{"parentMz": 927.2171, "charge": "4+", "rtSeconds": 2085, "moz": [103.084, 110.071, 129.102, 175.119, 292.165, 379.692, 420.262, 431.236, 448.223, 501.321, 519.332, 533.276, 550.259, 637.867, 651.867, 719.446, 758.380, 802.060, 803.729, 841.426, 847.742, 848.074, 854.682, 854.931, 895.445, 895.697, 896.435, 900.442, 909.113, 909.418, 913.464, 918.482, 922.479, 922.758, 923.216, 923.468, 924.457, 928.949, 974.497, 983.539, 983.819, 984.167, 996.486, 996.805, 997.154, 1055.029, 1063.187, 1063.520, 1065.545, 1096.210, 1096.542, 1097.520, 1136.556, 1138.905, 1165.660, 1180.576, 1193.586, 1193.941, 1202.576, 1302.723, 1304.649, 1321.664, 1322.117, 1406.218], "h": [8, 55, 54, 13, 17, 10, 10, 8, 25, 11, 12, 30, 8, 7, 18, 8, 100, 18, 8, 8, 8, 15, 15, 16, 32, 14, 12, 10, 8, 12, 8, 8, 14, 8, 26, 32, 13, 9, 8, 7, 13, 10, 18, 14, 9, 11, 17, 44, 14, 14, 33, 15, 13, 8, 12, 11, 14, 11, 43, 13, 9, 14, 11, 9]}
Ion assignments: 175.12: y1 +R | 431.24: y4 +QGA | 758.38: y7 +PTE | 379.69: y7^2+ | 895.45: y8 +H | 448.22: y8^2+ | 1065.55: y10 +GL | 533.28: y10^2+ | 1180.58: y11 +D | 996.49: y17^2+ | 1097.52: y19^2+ +SD | 1202.58: y21^2+ +PL | 802.06: y21^3+ | 847.74: y22^3+ +H | 909.11: y24^3+ +AL | 1063.19: y28^3+ | 1096.21: y29^3+ +V | 1138.91: y30^3+ +K | 292.17: b2 +KY | 420.26: b3 +K | 519.33: b4 +V | 719.45: b6 +SL | 1165.66: b10 | 1302.72: b11 +H | 651.87: b11^2+ | 1406.22: b24^2+ | 1193.59: y21-H2O^2+ | 501.32: b4-H2O | 110.07: imm. H | 848.07: y22^3+ iso1 | 1063.52: y28^3+ iso1 | 1096.54: y29^3+ iso1
Call: KYKVSLFDALHPLSDHPEWYVDGLHPTEQGAR (confidence 90%)
PTMs: none
Molecular formula: C170H249N45O49
Theoretical neutral mass: 3704.8376 Da
Precursor error: +0.5 ppm
Matched intensity: 61%
Bonds covered: 15 of 31
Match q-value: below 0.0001
Protein: Lipolytic protein G-D-S-L family (Amuc_0455, B2UNI1)

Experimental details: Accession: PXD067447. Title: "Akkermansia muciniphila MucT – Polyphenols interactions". The biological source of the sample is Akkermansia muciniphila ATCC BAA-835. Proteins were subjected to digestion with trypsin. Instrument: Orbitrap Exploris 480 (fragmentation by HCD).